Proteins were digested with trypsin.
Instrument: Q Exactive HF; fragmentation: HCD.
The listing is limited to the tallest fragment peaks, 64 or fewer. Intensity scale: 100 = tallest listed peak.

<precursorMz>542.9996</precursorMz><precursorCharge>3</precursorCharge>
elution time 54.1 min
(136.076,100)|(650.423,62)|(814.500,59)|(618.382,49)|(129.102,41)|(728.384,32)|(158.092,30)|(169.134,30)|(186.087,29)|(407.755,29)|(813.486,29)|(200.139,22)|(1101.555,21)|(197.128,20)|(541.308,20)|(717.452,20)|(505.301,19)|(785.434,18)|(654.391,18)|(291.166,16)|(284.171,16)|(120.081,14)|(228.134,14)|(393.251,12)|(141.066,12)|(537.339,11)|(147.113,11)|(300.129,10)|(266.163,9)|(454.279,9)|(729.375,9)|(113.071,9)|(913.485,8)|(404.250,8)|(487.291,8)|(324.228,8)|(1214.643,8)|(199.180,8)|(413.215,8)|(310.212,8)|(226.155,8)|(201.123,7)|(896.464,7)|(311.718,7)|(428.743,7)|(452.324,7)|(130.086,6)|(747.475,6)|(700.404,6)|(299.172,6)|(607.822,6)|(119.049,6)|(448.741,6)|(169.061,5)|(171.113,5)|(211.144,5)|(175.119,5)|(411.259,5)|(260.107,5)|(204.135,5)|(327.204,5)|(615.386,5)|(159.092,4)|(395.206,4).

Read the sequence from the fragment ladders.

The precursor ion at m/z 542.9996 carries charge 3+, so its neutral mass is 1625.977 Da.

Starting from water plus a proton (19.018), the y series reads from the C-terminus:
y1 147.113: +128.095 = K
y2 204.135: +57.022 = G
y3 291.166: +87.031 = S
y4 404.250: +113.084 = L/I
y5 505.301: +101.051 = T
y6 618.382: +113.081 = L/I
y7 717.452: +99.070 = V
y8 814.500: +97.048 = P
The whole peptide (MH+) lies 812.48 above the last y ion, matching a gap that this step does not resolve

Take a proton (1.007) as the start and read the b series from the N-terminus:
b? 327.204: +326.197 = a gap that this step does not resolve
b? 537.339: +210.135 = a gap (could be L/I + P, in either order)
b? 650.423: +113.084 = L/I
b? 813.486: +163.063 = Y

The steps fix (326.197 Da)(210.135 Da)LYPVLTLSGK, where a mass stands for residues that they leave open. Each L may be isoleucine.

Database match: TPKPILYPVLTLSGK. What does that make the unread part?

TPK weighs 326.195, for the gap of 326.197.
PI weighs 210.137, for the gap of 210.135.
Whole peptide: calculated 1625.976 Da, measured 1625.977.

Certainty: near certain
Annotation: {"y1-H2O": 129.102, "y1-NH3": 130.086, "imm. Y": 136.076, "y1": 147.113, "internal-PV-CO": 169.134, "a2": 171.113, "internal-PV": 197.128, "internal-LS": 201.123, "y2": 204.135, "internal-PI": 211.144, "internal-PK": 226.155, "y3": 291.166, "internal-PVL": 310.212, "internal-PIL": 324.228, "b3": 327.204, "y4": 404.250, "y8++": 407.755, "internal-PVLT": 411.259, "internal-KPIL": 452.324, "y5-H2O": 487.291, "y5": 505.301, "b5": 537.339, "y6": 618.382, "b6": 650.423, "y7": 717.452, "b7": 813.486, "y8": 814.500}
Probably mixed in: NANIIGMQMLSGIHK, charge 3, m/z 542.95; its peaks: b2 186.087, y2 284.171, b3 300.129, b4 413.215, y4 454.279, y5 541.308, y6 654.391, y7 785.434, y10 1101.555, y11 1214.643